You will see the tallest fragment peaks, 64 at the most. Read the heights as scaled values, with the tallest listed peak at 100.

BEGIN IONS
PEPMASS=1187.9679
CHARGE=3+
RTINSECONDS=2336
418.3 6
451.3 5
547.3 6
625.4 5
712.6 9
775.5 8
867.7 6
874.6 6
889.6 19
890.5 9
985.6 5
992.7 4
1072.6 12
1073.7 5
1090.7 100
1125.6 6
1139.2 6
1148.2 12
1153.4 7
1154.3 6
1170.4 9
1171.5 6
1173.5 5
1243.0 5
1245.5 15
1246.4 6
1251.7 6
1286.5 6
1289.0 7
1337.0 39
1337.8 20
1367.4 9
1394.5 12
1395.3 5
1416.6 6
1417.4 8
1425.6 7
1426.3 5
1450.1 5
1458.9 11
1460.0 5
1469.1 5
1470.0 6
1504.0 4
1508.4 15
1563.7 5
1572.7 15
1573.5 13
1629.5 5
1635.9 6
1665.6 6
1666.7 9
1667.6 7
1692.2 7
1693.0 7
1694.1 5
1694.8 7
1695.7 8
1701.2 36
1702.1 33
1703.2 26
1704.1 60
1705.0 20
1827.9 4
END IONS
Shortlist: {"(+304.21)-IEVQDTSGGTTALRPSASTQALSSSVSSSK(+304.21) selected as M+1": "very low", "(+304.21)-IEVQ(+0.98)DTSGGTTALRPSASTQALSSSVSSSK(+304.21)": "very low", "(+304.21)-IEVQDTSGGTTALRPSASTQ(+0.98)ALSSSVSSSK(+304.21)": "very low"}
Precursor neutral mass: 3560.882 Da (M+1 peak)
Annotation for the first candidate:
418.3  b_1
451.3  y_1
547.3  b_2
625.4  y_3
712.6  y_4
867.7  b_14++
889.6  b_5
890.5  b_5 isotope
985.6  y_7
992.7  y_17++
1072.6  y_8
1073.7  y_8 isotope
1153.4  b_20++
1243.0  y_23++
1245.5  b_22++
1286.5  y_24++
1289.0  b_23++
1337.0  y_25++
1394.5  y_26++
1425.6  b_26++
1572.7  y_13 or y_29++
1827.9  y_16

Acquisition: Species sampled: Homo sapiens. Protease: trypsin. Spectra were recorded on Orbitrap Fusion Lumos using CID fragmentation. Fragment tolerance: 0.5 m/z.